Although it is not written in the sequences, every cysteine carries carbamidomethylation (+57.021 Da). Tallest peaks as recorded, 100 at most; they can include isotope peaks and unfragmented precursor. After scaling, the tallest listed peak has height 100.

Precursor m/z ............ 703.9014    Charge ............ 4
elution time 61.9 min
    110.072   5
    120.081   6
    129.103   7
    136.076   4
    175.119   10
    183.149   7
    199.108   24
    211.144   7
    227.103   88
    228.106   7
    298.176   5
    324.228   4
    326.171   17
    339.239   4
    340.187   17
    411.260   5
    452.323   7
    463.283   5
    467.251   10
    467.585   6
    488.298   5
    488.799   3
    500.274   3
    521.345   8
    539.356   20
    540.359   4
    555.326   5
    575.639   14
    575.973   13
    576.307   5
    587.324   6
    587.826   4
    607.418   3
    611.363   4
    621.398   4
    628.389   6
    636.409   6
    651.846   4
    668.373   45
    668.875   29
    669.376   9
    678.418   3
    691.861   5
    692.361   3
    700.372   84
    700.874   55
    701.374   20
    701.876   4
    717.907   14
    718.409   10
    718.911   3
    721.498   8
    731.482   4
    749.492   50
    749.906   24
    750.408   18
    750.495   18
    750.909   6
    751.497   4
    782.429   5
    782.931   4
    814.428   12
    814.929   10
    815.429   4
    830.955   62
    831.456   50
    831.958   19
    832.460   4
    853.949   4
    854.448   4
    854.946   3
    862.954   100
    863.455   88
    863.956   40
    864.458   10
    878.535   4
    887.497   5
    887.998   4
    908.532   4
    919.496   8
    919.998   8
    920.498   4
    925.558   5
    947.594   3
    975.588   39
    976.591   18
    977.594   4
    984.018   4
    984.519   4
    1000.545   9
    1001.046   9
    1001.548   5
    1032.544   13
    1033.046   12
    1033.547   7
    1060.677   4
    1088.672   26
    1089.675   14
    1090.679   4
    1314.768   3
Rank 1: KPLLSPIPELPEVPEM(ox)TPSIPSIRR [99%]
Chemical formula: C127H214N32O37S
Intensity explained: 98%
Protein's organism: Homo sapiens
Observed mass: 2811.576 Da
Residues whose order the peaks leave open: K1-L3, M16-T17, P18-I20, P21-R24
Marked peaks: 175.119 y1+, 183.149 PL-CO internal, 199.108 TP internal, 211.144 PL internal, 227.103 PE internal, 228.106 PE internal M+1, 298.176 LSP internal, 324.228 PLL internal, 326.171 PEV internal, 339.239 b3+, 340.187 IPE internal, 411.260 PLLS internal, 452.323 b4+, 463.283 y8++, 467.251 y12+++, 467.585 y12+++ M+1, 488.298 b9++, 488.799 b9++ M+1, 500.274 y13+++, 521.345 b5-H2O+, 539.356 b5+, 540.359 b5+ M+1, 555.326 y10-CH4SO++, 575.639 y15+++, 575.973 y15+++ M+1, 576.307 y15+++ M+2, 587.324 y10++, 587.826 y10++ M+1, 611.363 y5-NH3+, 621.398 PLLSPI internal, 628.389 y5+, 636.409 b6+, 651.846 y11++, 668.373 y12-CH4SO++, 668.875 y12-CH4SO++ M+1, 669.376 y12-CH4SO++ M+2, 691.861 y12-NH3++, 692.361 y12-NH3++ M+1, 700.372 y12++, 700.874 y12++ M+1, 701.374 y12++ M+2, 701.876 y12++ M+3, 717.907 y13-CH4SO++, 718.409 y13-CH4SO++ M+1, 718.911 y13-CH4SO++ M+2, 721.498 a7+, 731.482 b7-H2O+, 749.492 b7+, 749.906 y13++, 750.408 y13++ M+1, 750.495 b7+ M+1, 750.909 y13++ M+2, 751.497 b7+ M+2, 782.429 y14-CH4SO++, 782.931 y14-CH4SO++ M+1, 814.428 y14++, 814.929 y14++ M+1, 815.429 y14++ M+2, 830.955 y15-CH4SO++, 831.456 y15-CH4SO++ M+1, 831.958 y15-CH4SO++ M+2, 832.460 y15-CH4SO++ M+3, 853.949 y15-H2O++, 854.448 y15-H2O++ M+1, 854.946 y15-H2O++ M+2, 862.954 y15++, 863.455 y15++ M+1, 863.956 y15++ M+2, 864.458 y15++ M+3, 887.497 y16-CH4SO++, 887.998 y16-CH4SO++ M+1, 908.532 y8-NH3+, 919.496 y16++, 919.998 y16++ M+1, 920.498 y16++ M+2, 925.558 y8+, 947.594 a9+, 975.588 b9+, 976.591 b9+ M+1, 977.594 b9+ M+2, 984.018 y17++, 984.519 y17++ M+1, 1000.545 y18-CH4SO++, 1001.046 y18-CH4SO++ M+1, 1001.548 y18-CH4SO++ M+2, 1032.544 y18++, 1033.046 y18++ M+1, 1033.547 y18++ M+2, 1060.677 a10+, 1088.672 b10+, 1089.675 b10+ M+1, 1090.679 b10+ M+2, 1314.768 b12+

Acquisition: The analysed material came from Homo sapiens. Recorded for this sample: strain: HEK293; material: cells; fraction: 04. Proteins were subjected to digestion with trypsin. Fragmentation mode: HCD.